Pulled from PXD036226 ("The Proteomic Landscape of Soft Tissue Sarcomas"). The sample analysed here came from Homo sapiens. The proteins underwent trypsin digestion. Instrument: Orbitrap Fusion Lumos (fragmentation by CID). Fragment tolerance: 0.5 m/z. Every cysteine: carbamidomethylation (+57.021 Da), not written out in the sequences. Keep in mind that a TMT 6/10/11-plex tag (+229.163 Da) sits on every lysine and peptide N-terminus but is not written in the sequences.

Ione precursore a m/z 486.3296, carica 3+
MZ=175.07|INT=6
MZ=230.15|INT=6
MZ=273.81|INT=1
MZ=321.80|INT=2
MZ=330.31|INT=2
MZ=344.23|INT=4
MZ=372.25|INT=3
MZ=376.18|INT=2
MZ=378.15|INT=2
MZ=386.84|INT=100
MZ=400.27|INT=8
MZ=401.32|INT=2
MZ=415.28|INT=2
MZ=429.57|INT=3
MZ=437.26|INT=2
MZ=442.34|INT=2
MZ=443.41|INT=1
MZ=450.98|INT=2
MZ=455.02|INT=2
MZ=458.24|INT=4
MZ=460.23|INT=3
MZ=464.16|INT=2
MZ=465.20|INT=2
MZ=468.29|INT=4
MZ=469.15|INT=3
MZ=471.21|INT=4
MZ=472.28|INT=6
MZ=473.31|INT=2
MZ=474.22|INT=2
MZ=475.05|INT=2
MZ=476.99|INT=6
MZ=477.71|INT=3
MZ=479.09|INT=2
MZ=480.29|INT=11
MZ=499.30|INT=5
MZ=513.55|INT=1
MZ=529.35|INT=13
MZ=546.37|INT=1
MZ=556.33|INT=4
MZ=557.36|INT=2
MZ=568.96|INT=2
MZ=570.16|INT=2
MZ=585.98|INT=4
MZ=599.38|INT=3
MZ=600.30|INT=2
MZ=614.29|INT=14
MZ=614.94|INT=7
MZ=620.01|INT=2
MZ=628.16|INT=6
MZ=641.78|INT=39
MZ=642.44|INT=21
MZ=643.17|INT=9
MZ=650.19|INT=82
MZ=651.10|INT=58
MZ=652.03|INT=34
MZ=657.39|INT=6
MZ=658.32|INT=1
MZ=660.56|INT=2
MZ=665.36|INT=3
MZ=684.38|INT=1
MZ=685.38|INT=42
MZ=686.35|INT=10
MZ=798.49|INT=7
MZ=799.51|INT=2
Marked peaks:
y3++ 330.31
a2+ 372.25
y4++ 386.84
b2+ 400.27
b2+ 13C 401.32
b3+ 499.30
y7++ or y2-NH3+ 529.35
b4+ 556.33
y8++ 585.98
y3-NH3+ 642.44
b5+ 685.38
b5+ 13C 686.35
b6+ 798.49
b6+ 13C 799.51
Likeliest peptide: GLVGEIIKR[Methyl]
Estimated confidence: strong
Alternatives: n/a
Modified residues: methylation on R9 | Formula: C61[13C]8H123N15[15N]2O16 | Mass error: +8.7 ppm | Matched intensity: 38% | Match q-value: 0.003 | Precursor neutral mass: 1455.967 Da